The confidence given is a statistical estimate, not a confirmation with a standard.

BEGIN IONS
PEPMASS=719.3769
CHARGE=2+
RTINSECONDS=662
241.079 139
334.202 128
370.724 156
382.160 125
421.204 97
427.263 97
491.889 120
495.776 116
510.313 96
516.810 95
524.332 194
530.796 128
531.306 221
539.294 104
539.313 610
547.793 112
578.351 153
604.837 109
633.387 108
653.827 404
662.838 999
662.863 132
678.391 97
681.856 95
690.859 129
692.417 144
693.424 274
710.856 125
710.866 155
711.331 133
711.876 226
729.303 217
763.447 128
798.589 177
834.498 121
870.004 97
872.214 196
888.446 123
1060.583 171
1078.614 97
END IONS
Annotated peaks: 524.33 -> y4-NH3, 530.80 -> y10-NH3(2+), 539.31 -> y10(2+), 578.35 -> int PAPRR, 653.83 -> b13(2+), 681.86 -> y13-H2O(2+), 690.86 -> y13(2+), 692.42 -> y6-NH3, 710.87 -> parent-NH3(2+), 729.30 -> b8, 763.45 -> y7-NH3, 834.50 -> y8-NH3, 1060.58 -> y10-NH3
Suggested sequence: GSSEPEAAPAPRRL, probability 90%
Formula: C60H100N20O21
Theoretical neutral mass: 1436.7372 Da
Precursor error: +1.4 ppm
Explained intensity: 37%
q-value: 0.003
Protein match: ProSAAS (Pcsk1n, Q9QXV0)
Species: Mus musculus
Precursor neutral mass: 1436.739 Da
Residues the ladder does not order: S2-E4, P5-A8, P9-R13

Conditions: Sampled organism(s): Mus musculus. Keep in mind that nobody digested this sample with a protease before measuring it. The instrument used was timsTOF HT.